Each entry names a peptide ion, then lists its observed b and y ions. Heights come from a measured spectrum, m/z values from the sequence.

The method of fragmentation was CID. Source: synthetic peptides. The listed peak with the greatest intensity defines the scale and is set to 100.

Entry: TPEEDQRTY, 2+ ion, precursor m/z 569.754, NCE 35
<peaks>
1037.4534,2.4 y_8
957.4272,2.6 b_8
940.4007,23.5 y_7
856.3795,4.8 b_7
811.3581,25.5 y_6
700.2784,1.9 b_6
682.3155,24.3 y_5
572.2198,0.5 b_5
519.2303,100.0 y_8(2+)
479.2173,18.0 b_8(2+)
457.1929,12.4 b_4
439.2299,17.4 y_3
428.6934,10.1 b_7(2+)
341.6614,0.8 y_5(2+)
328.1503,7.7 b_3
284.1479,1.2 y_4(2+)
283.1288,5.8 y_2
199.1077,8.9 b_2
182.0812,2.6 y_1
</peaks>

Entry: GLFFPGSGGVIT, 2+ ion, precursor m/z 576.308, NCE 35
<peaks>
1094.5880,0.1 y_11
1032.5513,11.6 b_11
981.5040,0.7 y_10
919.4672,10.5 b_10
834.4356,11.2 y_9
820.3988,1.7 b_9
763.3774,1.1 b_8
706.3559,4.8 b_7
687.3672,100.0 y_8
619.3239,0.7 b_6
590.3144,2.4 y_7
562.3024,4.2 b_5
533.2930,1.0 y_6
465.2496,33.7 b_4
446.2609,1.6 y_5
389.2395,0.1 y_4
332.2180,0.1 y_3
318.1812,19.7 b_3
233.1496,2.0 y_2
171.1128,0.1 b_2
</peaks>

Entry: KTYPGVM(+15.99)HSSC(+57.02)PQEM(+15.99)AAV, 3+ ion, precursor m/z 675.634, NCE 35
<peaks>
1361.5977,0.1 b_12
1264.5449,0.2 b_11
1232.5034,0.1 y_11
1104.5143,0.3 b_10
1095.4446,0.2 y_10
1017.4822,0.1 b_9
1008.4125,0.4 y_9
954.4079,86.6 b_17(2+)
948.8999,1.4 y_17(2+)
930.4502,0.5 b_8
921.3805,1.5 y_8
918.8893,100.0 b_16(2+)
898.3760,0.7 y_16(2+)
883.3708,34.8 b_15(2+)
816.8444,4.5 y_15(2+)
809.8531,18.4 b_14(2+)
793.3913,0.5 b_7
768.3180,0.2 y_14(2+)
761.3498,6.3 y_7
745.3318,15.4 b_13(2+)
690.2731,0.6 y_12(2+)
681.3025,0.6 b_12(2+)
646.3559,2.6 b_6
632.7761,14.8 b_11(2+)
616.7554,4.7 y_11(2+)
552.7607,2.0 b_10(2+)
547.2875,0.6 b_5
536.2385,2.0 y_5
509.2448,0.6 b_9(2+)
490.2660,0.3 b_4
465.7287,0.7 b_8(2+)
407.1959,1.9 y_4
393.2133,1.7 b_3
274.1474,0.3 b_5(2+)
260.1605,1.3 y_3
230.1499,0.1 b_2
197.1103,0.1 b_3(2+)
189.1234,0.1 y_2
</peaks>

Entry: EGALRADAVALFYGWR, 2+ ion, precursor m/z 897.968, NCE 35
<peaks>
1665.8860,0.2 y_15
1620.8169,5.8 b_15
1608.8645,0.1 y_14
1537.8274,0.1 y_13
1434.7375,5.2 b_14
1377.7162,5.2 b_13
1268.6422,19.4 y_11
1214.6528,9.3 b_12
1197.6051,12.5 y_10
1082.5781,66.3 y_9
1067.5844,9.0 b_11
1011.5411,9.1 y_8
954.5003,5.5 b_10
912.4727,12.3 y_7
883.4632,4.0 b_9
841.4355,7.2 y_6
833.4467,100.0 y_15(2+)
810.9121,1.0 b_15(2+)
804.9359,2.8 y_14(2+)
784.3948,4.2 b_8
769.4174,3.7 y_13(2+)
728.3515,8.0 y_5
717.8724,0.9 b_14(2+)
713.3577,46.9 b_7
712.8753,2.3 y_12(2+)
689.3617,0.6 b_13(2+)
634.8248,0.5 y_11(2+)
607.8300,0.7 b_12(2+)
599.3062,0.8 y_10(2+)
598.3307,2.0 b_6
581.2831,6.5 y_4
534.2958,1.1 b_11(2+)
527.2936,4.8 b_5
506.2742,0.2 y_8(2+)
477.7538,0.7 b_10(2+)
442.2352,0.5 b_9(2+)
418.2197,2.3 y_3
371.1925,0.5 b_4
361.1983,0.9 y_2
258.1085,0.5 b_3
</peaks>

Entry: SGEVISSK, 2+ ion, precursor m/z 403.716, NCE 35
<peaks>
719.3934,9.1 y_7
662.3719,55.7 y_6
660.3199,7.3 b_7
573.2878,6.6 b_6
533.3293,100.0 y_5
486.2558,27.1 b_5
434.2609,91.0 y_4
373.1718,51.5 b_4
360.2003,5.0 y_7(2+)
331.6896,6.7 y_6(2+)
321.1768,64.1 y_3
274.1034,50.9 b_3
267.1683,0.1 y_5(2+)
234.1448,11.7 y_2
147.1128,14.6 y_1
145.0608,34.9 b_2
</peaks>

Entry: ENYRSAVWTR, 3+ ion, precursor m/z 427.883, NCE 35
<peaks>
820.3948,1.2 b_7
721.3264,2.0 b_6
719.3835,1.3 y_6
632.3515,12.0 y_5
576.7991,1.5 y_9(2+)
563.2573,1.6 b_4
561.3143,62.5 y_4
554.2645,0.2 b_9(2+)
519.7776,8.1 y_8(2+)
503.7407,0.9 b_8(2+)
462.2459,100.0 y_3
438.2459,3.7 y_7(2+)
410.7010,11.0 b_7(2+)
407.1561,1.8 b_3
361.1668,7.0 b_6(2+)
360.1954,0.7 y_6(2+)
325.6483,0.2 b_5(2+)
316.6794,5.6 y_5(2+)
282.1323,1.1 b_4(2+)
281.1608,34.6 y_4(2+)
276.1666,14.0 y_2
244.0928,0.7 b_2
231.6266,20.0 y_3(2+)
175.1190,1.9 y_1
</peaks>

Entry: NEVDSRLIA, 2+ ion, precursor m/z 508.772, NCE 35
<peaks>
927.4894,1.1 b_8
902.4942,0.2 y_8
814.4053,34.0 b_7
773.4516,38.6 y_7
701.3213,4.1 b_6
674.3832,30.3 y_6
559.3562,4.6 y_5
545.2202,0.6 b_5
472.3242,1.4 y_4
464.2484,100.0 b_8(2+)
458.1881,2.7 b_4
451.7507,1.1 y_8(2+)
407.7063,24.4 b_7(2+)
387.2294,0.4 y_7(2+)
351.1643,1.1 b_6(2+)
343.1612,16.9 b_3
337.6952,0.1 y_6(2+)
316.2231,1.1 y_3
280.1818,0.1 y_5(2+)
244.0928,19.9 b_2
203.1390,3.7 y_2
</peaks>

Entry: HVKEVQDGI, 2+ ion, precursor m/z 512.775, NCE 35
<peaks>
893.4476,2.6 b_8
887.4833,12.2 y_8
836.4261,3.7 b_7
788.4149,37.9 y_7
721.3992,21.1 b_6
660.3199,1.4 y_6
593.3406,11.4 b_5
531.2773,3.1 y_5
494.2722,13.0 b_4
447.2274,33.0 b_8(2+)
444.2453,0.2 y_8(2+)
432.2089,7.2 y_4
418.7167,100.0 b_7(2+)
365.2296,3.7 b_3
361.2032,9.0 b_6(2+)
304.1503,3.2 y_3
297.1739,1.6 b_5(2+)
247.6397,0.2 b_4(2+)
237.1346,24.9 b_2
189.1234,2.0 y_2
</peaks>

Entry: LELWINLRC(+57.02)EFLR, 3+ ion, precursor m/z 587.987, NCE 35
<peaks>
1474.7511,0.1 b_11
1107.5728,0.1 y_8
1038.6095,0.1 b_8
882.5084,0.4 b_7
880.4458,0.1 y_6
824.9351,8.8 y_12(2+)
794.4213,0.2 b_12(2+)
769.4243,0.3 b_6
760.4138,100.0 y_11(2+)
737.8792,0.1 b_11(2+)
724.3447,1.2 y_5
703.8717,32.2 y_10(2+)
664.3450,0.3 b_10(2+)
655.3813,0.8 b_5
610.8320,9.7 y_9(2+)
599.8237,0.2 b_9(2+)
564.3140,0.6 y_4
554.2900,6.8 y_8(2+)
542.2973,3.3 b_4
519.8083,0.7 b_8(2+)
497.2686,1.8 y_7(2+)
440.7265,2.2 y_6(2+)
435.2714,0.7 y_3
356.2180,2.9 b_3
288.2030,0.1 y_2
243.1339,10.8 b_2
218.1394,0.1 y_3(2+)
175.1190,0.2 y_1
</peaks>

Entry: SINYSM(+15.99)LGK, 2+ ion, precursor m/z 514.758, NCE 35
<peaks>
882.4026,2.0 b_8
828.3920,100.0 y_7
825.3811,3.5 b_7
714.3491,19.8 y_6
712.2971,1.6 b_6
565.2617,0.9 b_5
551.2858,20.1 y_5
478.2296,6.5 b_4
471.2417,2.5 y_8(2+)
464.2537,3.0 y_4
414.6996,17.4 y_7(2+)
357.6782,0.5 y_6(2+)
317.2183,2.8 y_3
315.1663,6.3 b_3
276.1465,0.1 y_5(2+)
204.1343,3.2 y_2
201.1234,16.8 b_2
147.1128,0.1 y_1
</peaks>

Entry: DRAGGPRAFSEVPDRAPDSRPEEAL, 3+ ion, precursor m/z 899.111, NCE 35
<peaks>
1551.7761,0.4 y_14
1455.6975,2.8 b_14
1452.7078,0.4 y_13
1340.6705,1.1 b_13
1282.6155,0.1 b_24(2+)
1243.6178,0.9 b_12
1240.6281,9.7 y_11
1212.5988,3.0 y_23(2+)
1182.5756,0.3 b_22(2+)
1144.5494,3.6 b_11
1084.5270,2.9 y_10
1069.5280,2.0 b_20(2+)
1015.5068,1.4 b_10
1013.4898,2.0 y_9
991.4774,0.7 b_19(2+)
947.9614,43.8 b_18(2+)
928.4748,2.0 b_9
916.4371,0.5 y_8
890.4479,7.0 b_17(2+)
884.4290,2.7 y_16(2+)
841.9215,5.4 b_16(2+)
840.9130,5.5 y_15(2+)
806.4030,3.0 b_15(2+)
801.4101,100.0 y_7
781.4064,1.0 b_8
728.3524,17.6 b_14(2+)
726.8575,2.3 y_13(2+)
714.3781,1.4 y_6
710.3693,2.2 b_7
678.3311,0.4 y_12(2+)
670.8389,2.9 b_13(2+)
622.3126,2.1 b_12(2+)
620.8177,11.6 y_11(2+)
572.7783,2.5 b_11(2+)
558.2770,3.4 y_5
554.2681,0.4 b_6
507.2485,0.1 y_9(2+)
464.7410,0.5 b_9(2+)
457.2154,0.4 b_5
401.2087,0.1 y_7(2+)
400.1939,0.3 b_4
391.2068,0.1 b_8(2+)
355.6883,0.2 b_7(2+)
343.1725,0.1 b_3
272.1353,0.2 b_2
</peaks>